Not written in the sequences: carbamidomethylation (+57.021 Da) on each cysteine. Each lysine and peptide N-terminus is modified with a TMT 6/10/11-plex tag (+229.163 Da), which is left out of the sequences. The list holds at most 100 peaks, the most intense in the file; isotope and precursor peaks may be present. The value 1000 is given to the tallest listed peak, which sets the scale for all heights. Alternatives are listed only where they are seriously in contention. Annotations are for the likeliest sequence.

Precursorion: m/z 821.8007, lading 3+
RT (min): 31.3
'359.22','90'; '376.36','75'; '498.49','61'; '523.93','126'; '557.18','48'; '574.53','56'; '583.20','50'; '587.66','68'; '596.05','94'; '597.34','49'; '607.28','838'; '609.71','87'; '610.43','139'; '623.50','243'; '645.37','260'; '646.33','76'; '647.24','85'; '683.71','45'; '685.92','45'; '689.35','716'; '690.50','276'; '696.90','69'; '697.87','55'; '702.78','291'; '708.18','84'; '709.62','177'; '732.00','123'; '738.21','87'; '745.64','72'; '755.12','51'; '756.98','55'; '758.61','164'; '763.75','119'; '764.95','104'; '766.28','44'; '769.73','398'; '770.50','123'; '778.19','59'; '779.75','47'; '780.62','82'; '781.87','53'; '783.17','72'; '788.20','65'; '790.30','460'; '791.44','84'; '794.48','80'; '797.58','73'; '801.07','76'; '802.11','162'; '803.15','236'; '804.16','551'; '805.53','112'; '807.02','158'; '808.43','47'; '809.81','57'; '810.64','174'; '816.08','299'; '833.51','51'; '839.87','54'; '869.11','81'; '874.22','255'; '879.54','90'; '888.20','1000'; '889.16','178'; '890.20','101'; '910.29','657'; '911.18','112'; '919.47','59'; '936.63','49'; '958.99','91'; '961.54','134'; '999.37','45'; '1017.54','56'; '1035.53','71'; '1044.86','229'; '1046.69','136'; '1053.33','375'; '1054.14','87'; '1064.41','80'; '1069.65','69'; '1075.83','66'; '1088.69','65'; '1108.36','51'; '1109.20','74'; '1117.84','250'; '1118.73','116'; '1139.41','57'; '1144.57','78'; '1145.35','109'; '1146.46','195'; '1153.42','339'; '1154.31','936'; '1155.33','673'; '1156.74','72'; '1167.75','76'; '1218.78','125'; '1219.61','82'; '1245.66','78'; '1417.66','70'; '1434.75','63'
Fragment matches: 359.22 b1 | 376.36 y1 | 523.93 y5^2 | 607.28 y10^3 | 609.71 b7^2 | 623.50 y7^2 | 645.37 b4 or b8^2 | 689.35 y4 | 690.50 y4 iso1 | 702.78 y13^3 | 709.62 b9^2 | 816.08 precursor-H2O^3 | 888.20 b10^2 | 910.29 y10^2 | 936.63 b11^2 | 1044.86 b13^2 | 1046.69 y5 | 1053.33 y13^2 | 1156.74 y6-H2O | 1218.78 b7 | 1219.61 b7 iso1 | 1245.66 y7 | 1417.66 b9
Potential peptides:
1) ENGDKSEAQKPSEK (confidence 99%)
Mods: only the fixed ones
Theoretical neutral mass: 2462.3788 Da
Precursor error: +0.6 ppm
Explained intensity: 39%
Backbone bonds with an ion: 7 of 13
Protein match: Hypoxia up-regulated protein 1 (HYOU1, Q9Y4L1)
Location: 656-669
Neutral mass: 2462.380 Da
Order not fixed by the main ion series: N2-D4, K5-E7, A8-Q9, S12-E13

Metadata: The sample was taken from Homo sapiens. Conditions of this sample: fraction: 18. The protein sample was treated with trypsin for digestion. How were the spectra acquired? On Orbitrap Fusion Lumos, using CID. Fragment masses are of low resolution, good to about 0.5 m/z.